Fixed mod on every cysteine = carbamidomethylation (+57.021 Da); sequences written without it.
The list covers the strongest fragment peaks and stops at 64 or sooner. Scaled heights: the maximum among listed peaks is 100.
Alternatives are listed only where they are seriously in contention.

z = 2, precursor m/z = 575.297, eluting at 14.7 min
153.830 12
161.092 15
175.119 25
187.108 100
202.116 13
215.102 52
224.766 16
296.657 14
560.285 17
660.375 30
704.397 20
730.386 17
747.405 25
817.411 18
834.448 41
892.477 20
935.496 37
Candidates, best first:
- DVTSSSRQ[Deamidated]IR: possible, 60%
- DVTSSSR[Deamidated]QIR: unlikely, 35%
The doubt is over which residue is modified.
From protein: Keratin, type I cytoskeletal 14 (KRT14, P02533)
Position in protein: 440-449
Neutral mass: 1148.579 Da
Labelled peaks under the best match:
  175.119 y1
  187.108 a2
  215.102 b2
  660.375 y5
  730.386 y6-NH3
  747.405 y6
  817.411 y7-NH3
  834.448 y7
  935.496 y8

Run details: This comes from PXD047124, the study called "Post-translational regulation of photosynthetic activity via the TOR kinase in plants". The sample was sourced from Nicotiana benthamiana. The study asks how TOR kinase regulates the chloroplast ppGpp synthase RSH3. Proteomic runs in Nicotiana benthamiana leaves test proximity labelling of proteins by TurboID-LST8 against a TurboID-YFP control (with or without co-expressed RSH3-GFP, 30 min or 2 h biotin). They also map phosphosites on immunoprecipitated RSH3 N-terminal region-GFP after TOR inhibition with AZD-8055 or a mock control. The sample: material: leaf; treatment: biotin labelling; time: 2 h; extract: streptavidin enrichment of biotinylated proteins. Protease: trypsin. Instrument = Q Exactive; fragmentation = HCD.